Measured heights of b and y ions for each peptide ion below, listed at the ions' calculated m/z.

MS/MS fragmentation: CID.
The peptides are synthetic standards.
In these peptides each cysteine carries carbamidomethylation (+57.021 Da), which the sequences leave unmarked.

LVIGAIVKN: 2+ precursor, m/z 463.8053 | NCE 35
[
133.061 [8] y1
213.160 [48] b2
261.156 [16] y2
326.244 [12] b3
357.729 [25] y7++
360.224 [12] y3
383.265 [6] b4
397.779 [36] b8++
407.263 [5] y8++
454.302 [42] b5
473.308 [8] y4
544.345 [10] y5
567.386 [16] b6
601.367 [32] y6
666.455 [43] b7
714.451 [100] y7
794.550 [91] b8
813.519 [3] y8
]

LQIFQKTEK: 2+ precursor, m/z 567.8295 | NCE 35
[
242.150 [42] b2
276.155 [2] y2
355.234 [12] b3
377.203 [9] y3
447.258 [12] y7++
502.302 [21] b4
505.298 [8] y4
511.287 [11] y8++
630.361 [4] b5
633.357 [11] y5
758.456 [3] b6
780.425 [59] y6
859.504 [4] b7
893.509 [100] y7
988.546 [12] b8
1021.568 [1] y8
]

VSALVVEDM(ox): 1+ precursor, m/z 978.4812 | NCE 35
[
281.080 [6] y2
371.229 [19] b4
410.123 [7] y3
470.297 [63] b5
509.191 [86] y4
569.366 [75] b6
608.260 [27] y5
698.408 [59] b7
721.344 [18] y6
792.381 [26] y7
813.435 [100] b8
879.413 [4] y8
]

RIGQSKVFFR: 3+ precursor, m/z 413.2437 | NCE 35
[
175.119 [8] y1
228.140 [2] b4++
270.192 [4] b2
271.656 [2] b5++
284.666 [8] y4++
322.187 [19] y2
327.214 [10] b3
335.703 [4] b6++
348.713 [5] y5++
385.238 [44] b7++
392.229 [9] y6++
455.272 [30] b4
456.259 [8] y7++
458.772 [3] b8++
469.256 [100] y3
484.769 [6] y8++
532.306 [4] b9++
541.311 [10] y9++
542.305 [40] b5
568.324 [95] y4
670.399 [22] b6
696.419 [5] y5
783.451 [2] y6
]

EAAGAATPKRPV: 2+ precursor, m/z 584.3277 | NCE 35
[
201.087 [3] b2
215.139 [10] y2
272.124 [5] b3
329.146 [5] b4
349.221 [3] y6++
371.240 [6] y3
399.211 [3] b9++
400.183 [18] b5
420.259 [2] y8++
448.769 [31] y9++
471.220 [23] b6
477.262 [11] b10++
484.288 [100] y10++
499.335 [3] y4
519.806 [27] y11++
525.788 [15] b11++
572.267 [19] b7
596.388 [97] y5
697.436 [66] y6
768.473 [52] y7
839.510 [13] y8
896.531 [19] y9
953.516 [15] b10
967.568 [10] y10
]

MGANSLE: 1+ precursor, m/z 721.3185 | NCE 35
[
260.106 [4] b3
261.145 [3] y2
348.177 [1] y3
374.149 [23] b4
461.181 [25] b5
462.219 [18] y4
533.257 [8] y5
574.265 [100] b6
590.278 [29] y6
]